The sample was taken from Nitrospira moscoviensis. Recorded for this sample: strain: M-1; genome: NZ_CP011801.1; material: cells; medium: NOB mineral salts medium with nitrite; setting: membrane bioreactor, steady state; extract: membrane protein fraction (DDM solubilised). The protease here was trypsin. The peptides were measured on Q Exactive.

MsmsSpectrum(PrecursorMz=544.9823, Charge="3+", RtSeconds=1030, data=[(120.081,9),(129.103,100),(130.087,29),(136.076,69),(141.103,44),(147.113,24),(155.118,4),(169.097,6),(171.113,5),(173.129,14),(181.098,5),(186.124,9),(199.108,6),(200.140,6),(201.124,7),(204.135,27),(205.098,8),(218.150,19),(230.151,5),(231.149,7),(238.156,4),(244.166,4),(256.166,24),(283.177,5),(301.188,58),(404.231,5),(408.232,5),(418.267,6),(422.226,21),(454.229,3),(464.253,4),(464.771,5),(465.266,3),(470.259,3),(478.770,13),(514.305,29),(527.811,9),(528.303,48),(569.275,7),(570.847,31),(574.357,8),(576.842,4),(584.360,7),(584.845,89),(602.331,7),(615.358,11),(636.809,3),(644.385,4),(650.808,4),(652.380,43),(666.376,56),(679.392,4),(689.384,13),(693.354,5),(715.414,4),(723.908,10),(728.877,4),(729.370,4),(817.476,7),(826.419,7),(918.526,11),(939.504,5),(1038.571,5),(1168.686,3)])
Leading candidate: KFGAPTITKDGVTVAK, very strong, 99%
Modified residues: none; Calculated monoisotopic mass: 1631.9247 Da; Error: +0.3 ppm; Cleavages seen: 10 of 15; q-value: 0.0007; From protein: Chaperonin GroEL (groEL, A0A0K2G9S5); Taxon: Nitrospira moscoviensis; Measured neutral mass: 1631.925 Da
Marked peaks:
| m/z | ion |
|---|---|
| 147.113 | y1 |
| 218.150 | y2 |
| 418.267 | y4 |
| 574.357 | y6 |
| 689.384 | y7 |
| 817.476 | y8 |
| 918.526 | y9 |
| 615.358 | y12^2+ |
| 679.392 | y14^2+ |
| 404.231 | b4 |
| 602.331 | b6 |
| 715.414 | b7 |
| 129.103 | y1-H2O |
| 130.087 | y1-NH3 |
| 200.140 | y2-H2O |
| 201.124 | y2-NH3 |
| 120.081 | immonium F |